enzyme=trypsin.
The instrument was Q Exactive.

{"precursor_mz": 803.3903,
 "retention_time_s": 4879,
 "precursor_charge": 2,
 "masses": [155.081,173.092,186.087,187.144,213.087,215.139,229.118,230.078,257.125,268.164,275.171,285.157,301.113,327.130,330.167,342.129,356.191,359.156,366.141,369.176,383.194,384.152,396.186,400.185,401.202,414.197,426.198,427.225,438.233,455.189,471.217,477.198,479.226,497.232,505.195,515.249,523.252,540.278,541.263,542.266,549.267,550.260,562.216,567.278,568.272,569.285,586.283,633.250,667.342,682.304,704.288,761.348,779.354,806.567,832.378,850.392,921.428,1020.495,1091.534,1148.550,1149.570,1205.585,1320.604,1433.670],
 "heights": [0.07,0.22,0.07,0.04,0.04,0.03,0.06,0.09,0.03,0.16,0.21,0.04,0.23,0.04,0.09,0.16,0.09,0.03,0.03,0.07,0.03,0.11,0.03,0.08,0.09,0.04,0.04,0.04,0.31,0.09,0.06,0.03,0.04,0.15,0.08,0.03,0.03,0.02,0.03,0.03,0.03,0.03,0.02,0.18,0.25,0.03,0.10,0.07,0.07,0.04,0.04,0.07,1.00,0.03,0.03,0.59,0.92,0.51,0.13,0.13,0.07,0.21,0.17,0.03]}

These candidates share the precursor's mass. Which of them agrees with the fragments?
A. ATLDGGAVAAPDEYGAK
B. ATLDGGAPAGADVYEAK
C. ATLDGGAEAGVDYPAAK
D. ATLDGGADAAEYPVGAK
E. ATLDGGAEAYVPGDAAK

A - ATLDGGAVAAPDEYGAK.

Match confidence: 99%
Explained peaks: y7 = 779.354 | y9 = 921.428 | y8 = 850.392 | y10 = 1020.495 | y4 = 438.233 | b7-18 = 568.272 | internal DGGA = 301.113 | b2 = 173.092 | y3 = 275.171 | y13 = 1205.585 | y5 = 567.278 | y14 = 1320.604 | b3-18 = 268.164 | internal PDE = 342.129 | b6-18 = 497.232 | y12 = 1148.550 | y11 = 1091.534 | b7 = 586.283 | internal DGG = 230.078 | b4 = 401.202 | internal TLD = 330.167 | internal PDEY = 505.195 | internal GGA = 186.087 | y7-18 = 761.348 | b2-18 = 155.081 | b8-18 = 667.342 | internal PDEYGA = 633.250 | internal LD = 229.118 | internal GGAV = 285.157 | internal PD = 213.087 | internal TL-28 = 187.144 | y6 = 682.304 | y15 = 1433.670 | internal TL = 215.139 | y5-18 = 549.267 | y8-18 = 832.378 | b4-18 = 383.194 | b6 = 515.249 | internal PDEYG = 562.216